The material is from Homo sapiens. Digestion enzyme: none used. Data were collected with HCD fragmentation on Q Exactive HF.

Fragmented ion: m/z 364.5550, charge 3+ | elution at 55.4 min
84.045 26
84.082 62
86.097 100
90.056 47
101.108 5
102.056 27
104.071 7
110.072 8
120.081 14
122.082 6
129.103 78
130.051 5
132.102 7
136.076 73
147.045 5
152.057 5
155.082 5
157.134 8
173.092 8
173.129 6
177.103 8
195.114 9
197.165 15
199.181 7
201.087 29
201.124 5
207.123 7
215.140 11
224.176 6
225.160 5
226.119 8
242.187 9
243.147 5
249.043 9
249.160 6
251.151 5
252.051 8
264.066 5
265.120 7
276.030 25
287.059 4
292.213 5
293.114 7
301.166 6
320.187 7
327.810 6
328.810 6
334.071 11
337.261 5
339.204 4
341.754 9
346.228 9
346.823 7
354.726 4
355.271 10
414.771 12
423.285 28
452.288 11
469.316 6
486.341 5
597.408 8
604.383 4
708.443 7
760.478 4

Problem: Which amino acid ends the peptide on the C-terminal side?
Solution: Alanine (A).

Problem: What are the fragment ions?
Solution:
90.056	y1
242.187	b2
355.271	b3
469.316	b4
597.408	b5
201.087	y2-18
224.176	b2-18
225.160	b2-17
337.261	b3-18
452.288	b4-17
101.108	a1
84.045	E-18 immonium
84.082	K-17 immonium
86.097	L/I immonium
102.056	E immonium
136.076	Y immonium

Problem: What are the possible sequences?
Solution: KLLNKIYEA
How sure: 99%
Lower-ranked matches: none found

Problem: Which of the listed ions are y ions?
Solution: y1.

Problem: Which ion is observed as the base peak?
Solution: Ion L/I immonium is the peak at m/z 86.097: the immonium ion of leucine or isoleucine.

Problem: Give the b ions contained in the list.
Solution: b2, b3, b4 and b5.